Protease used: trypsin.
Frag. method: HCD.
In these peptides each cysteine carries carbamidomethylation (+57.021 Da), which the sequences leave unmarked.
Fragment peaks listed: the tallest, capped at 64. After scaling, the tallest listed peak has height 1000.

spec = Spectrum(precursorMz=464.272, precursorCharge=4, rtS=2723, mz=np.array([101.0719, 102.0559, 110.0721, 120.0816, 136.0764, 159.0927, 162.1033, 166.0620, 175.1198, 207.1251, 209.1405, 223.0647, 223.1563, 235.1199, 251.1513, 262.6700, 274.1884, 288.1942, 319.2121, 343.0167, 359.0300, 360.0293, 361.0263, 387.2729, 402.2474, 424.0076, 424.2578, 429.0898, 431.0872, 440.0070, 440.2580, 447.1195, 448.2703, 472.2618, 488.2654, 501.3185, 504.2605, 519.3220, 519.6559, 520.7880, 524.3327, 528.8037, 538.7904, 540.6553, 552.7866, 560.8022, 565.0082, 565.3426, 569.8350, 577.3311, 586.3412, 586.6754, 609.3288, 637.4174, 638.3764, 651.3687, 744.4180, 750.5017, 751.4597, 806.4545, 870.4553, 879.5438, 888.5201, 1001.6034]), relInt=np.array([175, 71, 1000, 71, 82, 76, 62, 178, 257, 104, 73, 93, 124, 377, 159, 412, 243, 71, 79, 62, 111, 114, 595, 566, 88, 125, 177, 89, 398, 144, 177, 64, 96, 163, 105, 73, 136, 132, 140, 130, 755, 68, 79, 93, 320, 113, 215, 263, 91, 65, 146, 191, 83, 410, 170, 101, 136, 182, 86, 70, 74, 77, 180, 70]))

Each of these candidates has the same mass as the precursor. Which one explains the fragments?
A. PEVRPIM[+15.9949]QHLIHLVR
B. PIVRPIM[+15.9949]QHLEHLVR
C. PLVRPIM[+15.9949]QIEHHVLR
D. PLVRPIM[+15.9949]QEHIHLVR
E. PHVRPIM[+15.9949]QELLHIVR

Answer: E (PHVRPIM[+15.9949]QELLHIVR). In terms of matched b and y ions, the counts are 12 for A, 6 for B, 5 for C, 9 for D and 15 for E.

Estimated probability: 99%
Annotation: y1 175.1198, y2 274.1884, y3 387.2729, y4 524.3327, y4²⁺ 262.6700, y5 637.4174, y5²⁺ 319.2121, y6 750.5017, y7 879.5438, y13³⁺ 540.6553, y14³⁺ 586.3412, y14⁴⁺ 440.0070, b2 235.1199, b8²⁺ 488.2654, b9²⁺ 552.7866, b10²⁺ 609.3288, a2 207.1251, precursor-CH4SO⁴⁺ 448.2703, LH-CO internal 223.1563, LH internal 251.1513, immonium Q 101.0719, immonium E 102.0559, immonium H 110.0721, y14⁴⁺ M+1 440.2580, y14³⁺ M+1 586.6754
Further peaks fit a co-eluting peptide: LGAQSVYHLHIHVLGGR/4 at m/z 465.01, with y4 402.2474, y5 501.3185, y6 638.3764, y7 751.4597, y8 888.5201, y9 1001.6034